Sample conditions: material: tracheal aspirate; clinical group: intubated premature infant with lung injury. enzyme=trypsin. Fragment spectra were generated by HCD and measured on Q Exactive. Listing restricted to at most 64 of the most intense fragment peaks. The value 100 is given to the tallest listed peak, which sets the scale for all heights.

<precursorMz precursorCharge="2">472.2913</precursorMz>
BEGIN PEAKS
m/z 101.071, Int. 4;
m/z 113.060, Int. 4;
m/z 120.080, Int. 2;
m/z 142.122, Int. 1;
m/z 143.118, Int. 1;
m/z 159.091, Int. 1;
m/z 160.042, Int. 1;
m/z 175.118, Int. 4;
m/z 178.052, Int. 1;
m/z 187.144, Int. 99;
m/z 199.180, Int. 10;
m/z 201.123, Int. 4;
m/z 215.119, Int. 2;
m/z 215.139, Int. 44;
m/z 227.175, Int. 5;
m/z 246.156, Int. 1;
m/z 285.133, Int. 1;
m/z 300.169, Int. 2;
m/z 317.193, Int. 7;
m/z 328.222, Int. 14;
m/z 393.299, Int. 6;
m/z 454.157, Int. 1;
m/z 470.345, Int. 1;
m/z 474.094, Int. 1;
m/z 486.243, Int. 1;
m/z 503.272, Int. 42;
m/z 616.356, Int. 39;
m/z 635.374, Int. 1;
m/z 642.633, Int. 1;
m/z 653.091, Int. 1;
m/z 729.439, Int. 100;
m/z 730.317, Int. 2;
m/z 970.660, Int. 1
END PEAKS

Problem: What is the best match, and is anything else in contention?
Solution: TILLWAAR
Estimated probability: 99%

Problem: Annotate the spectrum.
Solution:
159.091	imm(W)
175.118	y1
187.144	a2
199.180	int. IL-CO
215.139	b2
227.175	int. IL
246.156	y2
300.169	y3-NH3
317.193	y3
328.222	b3
486.243	y4-NH3
503.272	y4
616.356	y5
729.439	y6

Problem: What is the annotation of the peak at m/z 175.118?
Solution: m/z: 175.118 | Ion: y1 | Description: the last residue (R), charge 1+

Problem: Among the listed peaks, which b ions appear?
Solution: b2 and b3.

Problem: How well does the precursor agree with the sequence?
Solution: The calculated m/z comes out at 472.2898, for an error of +3.1 ppm.